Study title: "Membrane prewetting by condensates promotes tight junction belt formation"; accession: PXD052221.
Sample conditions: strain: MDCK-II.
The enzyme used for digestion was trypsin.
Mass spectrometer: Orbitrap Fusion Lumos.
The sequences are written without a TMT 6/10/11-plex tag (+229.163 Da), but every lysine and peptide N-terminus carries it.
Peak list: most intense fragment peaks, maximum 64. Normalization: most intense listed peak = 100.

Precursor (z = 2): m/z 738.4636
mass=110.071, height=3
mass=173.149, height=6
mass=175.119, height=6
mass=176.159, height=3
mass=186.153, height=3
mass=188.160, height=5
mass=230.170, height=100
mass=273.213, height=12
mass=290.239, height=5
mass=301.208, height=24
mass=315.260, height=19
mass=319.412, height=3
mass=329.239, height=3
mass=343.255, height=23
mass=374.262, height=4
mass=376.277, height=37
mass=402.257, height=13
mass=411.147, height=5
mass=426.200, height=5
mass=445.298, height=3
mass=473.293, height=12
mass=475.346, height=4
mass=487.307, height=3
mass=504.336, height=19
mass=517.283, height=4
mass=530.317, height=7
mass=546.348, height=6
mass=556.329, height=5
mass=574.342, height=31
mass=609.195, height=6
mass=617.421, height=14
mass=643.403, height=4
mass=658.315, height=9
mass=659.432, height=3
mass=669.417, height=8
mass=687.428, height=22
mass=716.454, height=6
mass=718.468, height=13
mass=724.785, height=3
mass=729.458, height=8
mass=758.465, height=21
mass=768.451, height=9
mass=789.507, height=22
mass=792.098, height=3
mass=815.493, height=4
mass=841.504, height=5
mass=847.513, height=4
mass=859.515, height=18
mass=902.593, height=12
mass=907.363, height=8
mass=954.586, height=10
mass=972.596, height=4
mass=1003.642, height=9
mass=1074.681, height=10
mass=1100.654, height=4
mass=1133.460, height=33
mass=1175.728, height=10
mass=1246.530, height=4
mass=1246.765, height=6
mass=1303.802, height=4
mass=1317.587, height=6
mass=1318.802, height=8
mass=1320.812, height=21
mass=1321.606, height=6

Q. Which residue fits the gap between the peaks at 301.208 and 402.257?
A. Taking the difference yields 101.049, in agreement with threonine (T), residue mass 101.048.

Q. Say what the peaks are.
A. y1 +K 376.28; y2 +Q 504.34; y3 +L 617.42; y4 +T 718.47; y5 +A 789.51; y6 +L 902.59; y7 +T 1003.64; y8 +A 1074.68; y9 +T 1175.73; b1 +A 301.21; b2 +T 402.26; b3 +A 473.29; b4 +T 574.34; b5 +L 687.43; b6 +A 758.47; b7 +T 859.52; b8 +L 972.60; b9 +Q 1100.65; y2-NH3 487.31; b4-H2O 556.33; b5-H2O 669.42; b7-H2O 841.50; b8-H2O 954.59; a1 273.21; a2 374.26; a3 445.30; a4 546.35; a5 659.43; p-H2O++ 729.46; intact tag 230.17

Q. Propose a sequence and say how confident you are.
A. ATATLATLQK (confidence 0.99)

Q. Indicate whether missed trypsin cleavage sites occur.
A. Zero missed sites.